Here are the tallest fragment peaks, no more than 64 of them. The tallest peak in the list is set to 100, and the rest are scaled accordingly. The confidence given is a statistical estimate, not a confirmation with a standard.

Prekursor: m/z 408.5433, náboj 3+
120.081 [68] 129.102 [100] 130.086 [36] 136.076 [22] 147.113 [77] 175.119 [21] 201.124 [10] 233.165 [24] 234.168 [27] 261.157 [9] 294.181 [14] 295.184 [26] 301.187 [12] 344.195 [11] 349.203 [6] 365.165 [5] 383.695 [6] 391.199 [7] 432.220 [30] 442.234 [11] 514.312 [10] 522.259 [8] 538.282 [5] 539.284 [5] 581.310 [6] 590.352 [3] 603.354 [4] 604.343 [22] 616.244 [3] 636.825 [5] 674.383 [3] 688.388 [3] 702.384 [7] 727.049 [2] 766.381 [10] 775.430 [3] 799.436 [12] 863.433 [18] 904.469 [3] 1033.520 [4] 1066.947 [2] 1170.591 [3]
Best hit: MTKPPFVM(ox)EK (prob. 90%)
PTMs: oxidation on M8; Chemical formula: C55H90N12O15S2; Precursor mass error: -0.8 ppm; Backbone bonds with an ion: 4 of 9; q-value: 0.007; From protein: Mitogen-activated protein kinase kinase kinase 20 (MAP3K20, Q9NYL2); Protein positions: 490-499; Organism: Homo sapiens; Order not fixed by the main ion series: M1-K3, P5-F6, V7-E9
What each peak is: y1-H2O (129.10) | y1 (147.11) | immonium F (120.08) | y1-NH3 (130.09) | y7 2+ (432.22) | y7 (863.43) | y7-CH4SO (799.44) | internal PFV (344.20) | y6 (766.38) | y4 (522.26) | y6-CH4SO (702.38) | y6 2+ (383.70) | y9-NH3 2+ (538.28)

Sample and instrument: Species of origin: Homo sapiens. Sample conditions: strain: MDA-MB-231; material: cell lysate; extract: RNA pull-down with biotinylated antisense probe, on-bead tryptic digest. Digestion was done with trypsin. The measurements used Orbitrap Exploris 480 as the mass spectrometer and HCD for fragmentation.